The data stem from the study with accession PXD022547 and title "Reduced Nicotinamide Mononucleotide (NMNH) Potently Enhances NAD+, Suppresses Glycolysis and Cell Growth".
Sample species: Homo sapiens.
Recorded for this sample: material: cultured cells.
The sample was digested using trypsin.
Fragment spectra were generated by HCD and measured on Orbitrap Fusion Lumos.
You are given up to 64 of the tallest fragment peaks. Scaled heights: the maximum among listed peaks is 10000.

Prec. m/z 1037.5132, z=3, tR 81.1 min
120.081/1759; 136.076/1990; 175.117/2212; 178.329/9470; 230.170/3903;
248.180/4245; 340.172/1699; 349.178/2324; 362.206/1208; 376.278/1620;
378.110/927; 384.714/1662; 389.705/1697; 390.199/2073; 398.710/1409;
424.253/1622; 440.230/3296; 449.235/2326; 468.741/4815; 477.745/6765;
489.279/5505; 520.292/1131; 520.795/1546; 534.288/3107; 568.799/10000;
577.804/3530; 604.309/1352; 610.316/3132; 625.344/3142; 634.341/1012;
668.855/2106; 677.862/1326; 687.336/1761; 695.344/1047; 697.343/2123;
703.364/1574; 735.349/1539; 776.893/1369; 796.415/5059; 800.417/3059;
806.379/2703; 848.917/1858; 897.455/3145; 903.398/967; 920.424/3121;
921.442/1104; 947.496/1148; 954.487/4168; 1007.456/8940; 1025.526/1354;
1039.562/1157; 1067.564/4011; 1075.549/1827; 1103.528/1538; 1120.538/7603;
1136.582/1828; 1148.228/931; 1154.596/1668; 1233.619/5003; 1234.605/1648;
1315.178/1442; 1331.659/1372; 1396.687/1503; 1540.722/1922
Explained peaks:
mz,ion
136.076,Imm-Y
175.117,y1
230.170,intact tag
340.172,b5-H2O++
349.178,b5++
389.705,b6-H2O++
398.710,b6++
424.253,b2
440.230,b7-H2O++
449.235,b7++
468.741,b8-H2O++
477.745,b8++
489.279,y4
534.288,b9++
568.799,b10-H2O++
577.804,b10++
604.309,y5
610.316,b4
625.344,b11-H2O++
634.341,b11++
668.855,b12-H2O++
677.862,b12++
697.343,b5
735.349,y6
776.893,b14-H2O++
796.415,b6
806.379,y7
848.917,b16-H2O++
897.455,b7
903.398,y8-NH3
920.424,y8
954.487,b8
1007.456,y9
1067.564,b9
1103.528,y10-NH3
1120.538,y10
1136.582,b10-H2O
1154.596,b10
1233.619,y11
1396.687,y12
1540.722,y14
Match: [+229.1629]-GHADSVTGLSLSSEGSYLLSNAMDNTVR [confident, 99%]
Formula: C127[13C]4H213N36[15N]O48S; Calculated monoisotopic mass: 3109.5189 Da; Intensity explained: 74%; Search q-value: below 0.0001; Organism: Homo sapiens; Order not fixed by the main ion series: G1-H2, A3-D4, S13-E14, G15-S16, N25-V27